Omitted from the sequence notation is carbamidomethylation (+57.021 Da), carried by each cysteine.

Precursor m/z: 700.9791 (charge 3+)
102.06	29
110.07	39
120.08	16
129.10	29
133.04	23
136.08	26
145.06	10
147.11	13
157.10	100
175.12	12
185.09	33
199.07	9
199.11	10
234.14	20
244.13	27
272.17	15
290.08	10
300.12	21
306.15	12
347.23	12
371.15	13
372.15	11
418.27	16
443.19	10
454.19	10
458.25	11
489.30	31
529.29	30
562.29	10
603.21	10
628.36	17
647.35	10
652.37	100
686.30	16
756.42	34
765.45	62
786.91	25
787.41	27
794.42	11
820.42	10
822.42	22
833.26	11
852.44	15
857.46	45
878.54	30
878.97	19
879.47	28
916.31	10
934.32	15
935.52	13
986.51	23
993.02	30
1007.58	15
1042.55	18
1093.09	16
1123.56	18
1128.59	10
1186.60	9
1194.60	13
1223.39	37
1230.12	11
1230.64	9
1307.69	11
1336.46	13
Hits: {"AGDQACDDTCELIYAALSK": 0.99}
PTMs: only the fixed ones
Calculated mass: 2099.9140 Da
Precursor mass error: +0.7 ppm
Intensity explained: 38%
Cleavages seen: 13 of 18
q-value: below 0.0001
Observed mass: 2099.915 Da
Order not shown by the fragments: A1-Q4, D7-T9
Matched peaks:
102.06  immonium E
129.10  y1-H2O
133.04  immonium C(cam)
136.08  immonium Y
147.11  y1
234.14  y2
306.15  int. YAA
347.23  y3
372.15  b4
418.27  y4
443.19  b5
489.30  y5
603.21  b6
652.37  y6
765.45  y7
878.54  y8
916.31  b9-H2O
934.32  b9
1007.58  y9
1223.39  b11
1336.46  b12
Probably co-isolated: VGSPSDATVDILAHQLAHETGAVAWPR, 4+, precursor 700.36. Ions: b2 157.10, y1 175.12, b3 244.13, y2 272.17, y4 529.29, y5 628.36, y7 756.42, y8 857.46, y9 986.51, y10 1123.56, y11 1194.60, y12 1307.69

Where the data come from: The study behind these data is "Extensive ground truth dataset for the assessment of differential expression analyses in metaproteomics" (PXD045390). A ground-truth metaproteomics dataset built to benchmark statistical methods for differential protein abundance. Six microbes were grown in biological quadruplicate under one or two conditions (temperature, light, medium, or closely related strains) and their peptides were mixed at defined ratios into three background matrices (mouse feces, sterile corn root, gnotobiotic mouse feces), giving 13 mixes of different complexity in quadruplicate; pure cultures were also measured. Digested with trypsin. Instrument: Orbitrap Exploris 480; fragmentation: HCD.